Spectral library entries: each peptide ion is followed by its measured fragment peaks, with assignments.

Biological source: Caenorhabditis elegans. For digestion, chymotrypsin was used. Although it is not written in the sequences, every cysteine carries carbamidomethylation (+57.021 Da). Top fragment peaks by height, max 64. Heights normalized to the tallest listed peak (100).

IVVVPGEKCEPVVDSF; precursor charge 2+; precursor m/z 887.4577
213.160[100] <b2> / 312.228[50] <b3> / 701.293[35] <int PGEKCE> /
185.165[32] <a2> / 897.415[26] / 996.481[26] /
1363.620[25] <y12> / 1111.509[14] / 412.220[12] <int PGEK> /
253.118[12] <y2> / 166.086[11] <y1> / 284.124[10] <int PGE> /
798.345[9] / 663.337[9] <y6> / 171.149[9] <int VV-CO> /
199.144[8] <int VV> / 197.129[8] <int VP> / 463.230[7] /
267.207[7] / 800.363[7] / 1198.540[7] /
968.489[6] / 411.225[5] <int PVVD> / 383.302[5] <a4> /
203.066[5] <int DS> / 673.299[5] / 869.420[5] /
586.275[5] / 435.213[5] / 572.251[4] <int PGEKC> /
383.193[4] <int VPGE> / 296.197[4] <int VVP> / 411.297[4] <b4> /
449.210[4] / 1095.544[4] / 1266.572[4] <y11> /
899.430[4] / 556.260[3] / 683.283[3] /
290.081[3] <int CE> / 1345.612[3] <y12-H2O> / 304.129[3] /
302.135[3] <int VDS> / 175.071[3] <int DS-CO> / 169.134[3] <int VP-CO> /
610.281[3] / 614.297[3] / 399.677[3] /
511.287[3] / 240.135[3] / 728.388[3] /
350.135[3] <y3-H2O> / 713.367[3] / 215.103[3] <int VD> /
1080.489[2] / 1462.692[2] <y13> / 879.404[2] /
995.514[2] / 585.269[2] / 298.213[2] <int VVV> /
1067.560[2] / 414.233[2] / 235.109[2] <y2-H2O> /
207.113[2]
Reliability: firm

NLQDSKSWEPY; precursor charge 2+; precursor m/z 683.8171
279.134[100] <y2> / 200.140[48] <a2> / 301.115[38] /
191.118[33] / 219.113[30] / 172.072[20] /
403.162[18] <int SWE> / 120.081[18] / 431.156[17] /
347.135[13] / 277.119[13] / 284.088[12] /
474.199[12] / 390.177[12] / 333.156[11] /
262.119[11] / 502.194[11] / 183.113[11] /
228.135[11] <b2> / 166.086[10] / 355.125[10] /
182.081[9] <y1> / 843.362[7] / 372.152[7] /
861.372[7] / 129.102[7] / 356.193[7] <b3> /
303.134[6] / 187.072[6] / 715.305[6] /
385.151[6] <int SWE-H2O> / 319.141[6] / 274.119[6] /
733.316[6] / 155.118[5] / 456.189[5] /
266.078[5] / 773.379[5] <b7> / 448.184[5] /
531.256[5] <int KSWE> / 519.221[5] / 529.226[5] /
491.225[4] / 618.288[4] <y10-NH3^2> / 1088.497[4] <b9> /
133.043[4] / 130.065[4] / 424.183[4] /
331.125[4] <int QDS> / 413.146[4] / 216.135[4] /
345.157[4] / 243.109[4] / 136.076[4] <immonium Y> /
337.115[3] / 283.104[3] / 159.092[3] <immonium W> /
417.177[3] / 371.139[3] / 209.092[3] /
826.339[3] / 296.106[3] / 319.111[3] /
697.292[3]
Reliability: firm

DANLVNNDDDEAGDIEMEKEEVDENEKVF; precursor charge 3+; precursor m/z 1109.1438
301.115[100] <b3> / 414.199[34] <b4> / 187.072[32] <b2> /
386.204[19] <a4> / 159.077[17] <a2> / 240.135[16] <int EK-H2O> /
200.140[12] <int NL-CO> / 283.104[9] <b3-H2O> / 468.246[9] /
488.163[8] <int DENE> / 244.093[8] <int EN> / 393.250[8] <y3> /
369.178[8] / 355.162[7] / 228.135[7] <int NL> /
273.120[7] <a3> / 715.325[7] / 1365.650[6] <y11> /
186.087[5] <int AN> / 1945.821[5] / 880.405[5] <y7> /
686.190[5] / 258.145[5] <int EK> / 1625.732[5] <y13> /
1754.772[5] <y14> / 1072.479[5] / 471.256[5] <int NEKV> /
990.409[5] / 1237.556[4] <y10> / 442.121[4] /
1475.614[4] / 327.203[4] <int NLV> / 757.228[4] /
1494.691[4] <y12> / 355.125[4] <int ENE-H2O> / 265.155[4] <y2> /
373.136[4] <int ENE> / 372.188[4] <int NEK> / 229.094[4] <int NN> /
344.121[4] <int NND> / 943.436[4] / 513.267[4] <b5> /
212.067[4] / 496.241[4] <b5-NH3> / 359.120[4] <int DEN> /
1490.629[4] / 557.148[4] / 1101.504[4] /
582.289[3] / 1589.694[3] / 1061.445[3] /
1867.856[3] <y15> / 1233.498[3] / 282.182[3] /
299.172[3] <int ANL> / 765.378[3] <y6> / 1199.591[3] /
1200.570[3] / 256.093[3] / 357.213[3] <int EKV> /
327.094[3] / 1132.487[3] / 2631.056[3] /
448.184[3]
Reliability: firm

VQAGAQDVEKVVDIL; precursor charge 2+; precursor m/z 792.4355
228.135[100] <b2> / 1112.562[48] / 898.464[46] /
211.108[34] <b2-NH3> / 299.172[26] <b3> / 1339.689[20] <b13> /
1041.525[19] / 997.534[18] / 571.310[18] /
200.103[18] <int AGA> / 1125.593[18] <b11> / 827.428[16] /
443.190[16] / 1026.529[15] <b10> / 240.135[14] /
328.162[14] <int QAGA> / 555.351[13] / 245.186[13] <y2> /
311.136[12] / 880.453[12] / 542.259[12] /
1356.743[12] <y13> / 194.081[12] / 684.395[12] /
799.400[11] / 686.448[10] <y6> / 456.283[10] <int VEKV> /
1009.505[10] <b10-NH3> / 257.125[10] <int QAG> / 554.222[10] /
372.153[9] <int GAQD> / 442.267[9] <int KVVD> / 670.379[9] /
471.221[9] / 670.318[8] <b7> / 314.172[8] <int VVD> /
1224.657[8] <b12> / 200.139[8] <a2> / 785.406[8] /
1107.583[8] <b11-H2O> / 1154.610[8] / 244.093[7] /
870.471[7] / 913.466[7] / 815.491[7] <y7> /
215.103[7] / 600.264[7] / 343.162[7] <int QDV> /
254.150[7] / 283.141[7] / 769.385[7] <b8> /
699.371[7] / 315.131[7] <int AQD> / 553.300[6] /
926.496[6] / 635.281[6] / 1223.597[6] /
427.231[6] <b5> / 356.193[6] <b4> / 454.194[5] /
439.195[5] / 798.440[5] / 809.417[5] /
399.235[5] <a5>
Reliability: firm

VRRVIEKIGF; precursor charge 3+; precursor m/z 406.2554
881.569[100] <b7> / 120.081[58] <b2-NH3^2> / 770.500[48] /
166.086[46] <y1> / 129.103[38] / 966.659[33] <a8> /
753.474[30] <b6> / 1069.685[30] / 976.644[25] <b8-H2O> /
736.446[23] <b6-NH3> / 725.479[20] <a6> / 177.103[19] /
223.108[18] <y2> / 240.134[16] / 607.405[15] <b5-NH3> /
1170.749[13] / 1023.680[13] <a9> / 494.320[12] <b4-NH3> /
579.410[12] / 864.542[11] <b7-NH3> / 466.326[11] /
399.236[10] / 959.617[10] / 581.268[9] /
412.279[8] <b3> / 949.634[8] / 239.151[7] <b2-NH3> /
708.452[7] / 188.071[7] / 596.436[7] <a5> /
931.642[7] / 395.252[7] <b3-NH3> / 132.102[6] /
353.157[6] / 994.655[6] <b8> / 511.347[5] <b4> /
1051.676[5] <b9> / 624.432[5] <b5> / 267.943[5] /
205.097[5] <y2-H2O> / 242.180[5] / 366.178[5] /
910.595[4] / 567.326[4] / 983.617[4] /
118.087[4] / 440.796[4] / 327.946[4] /
371.230[4] <int IEK> / 382.210[4] / 376.749[3] /
141.102[3] / 367.257[3] / 626.401[3] /
938.591[3] / 765.473[3] / 1068.705[3] /
564.241[3] / 351.230[3] / 173.129[3] /
593.330[3] <y5> / 424.304[3] / 370.257[3] /
711.451[3]
Reliability: firm